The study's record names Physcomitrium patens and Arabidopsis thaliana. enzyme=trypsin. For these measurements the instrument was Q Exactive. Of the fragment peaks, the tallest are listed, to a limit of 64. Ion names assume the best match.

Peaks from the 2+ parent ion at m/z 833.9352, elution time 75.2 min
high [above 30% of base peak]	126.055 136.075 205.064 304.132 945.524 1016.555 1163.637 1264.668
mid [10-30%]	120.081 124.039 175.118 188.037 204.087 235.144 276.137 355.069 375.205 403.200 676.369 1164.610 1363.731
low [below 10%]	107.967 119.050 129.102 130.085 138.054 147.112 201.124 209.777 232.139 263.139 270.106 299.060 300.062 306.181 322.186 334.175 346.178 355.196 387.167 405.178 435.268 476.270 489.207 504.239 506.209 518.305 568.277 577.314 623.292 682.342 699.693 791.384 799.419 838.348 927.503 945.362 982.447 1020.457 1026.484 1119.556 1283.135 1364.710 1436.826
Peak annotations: Imm-F = 120.081 | y1-H2O = 129.102 | y1-NH3 = 130.085 | y1 = 147.112 | int. VT = 201.124 | b2 = 205.064 | a3 = 276.137 | b3 = 304.132 | int. M(+15.99)VV = 346.178 | a4 = 375.205 | b4 = 403.200 | y4 = 476.270 | b5 = 504.239 | y5 = 577.314 | y9-H2O = 927.503 | y9 = 945.524 | y10 = 1016.555 | y11 = 1163.637 | y12 = 1264.668 | y13 = 1363.731
Suggested sequence: GM(+15.99)VVTFAPTGLTTEVK (good)
PTMs: oxidation on M2
Elemental formula: C74H123N17O24S
Share of listed intensity explained: 53%
Bond coverage: 9 of 15
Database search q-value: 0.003
Precursor neutral mass: 1665.856 Da
Residues whose order the peaks leave open: G1-M2, P8-L11, T13-V15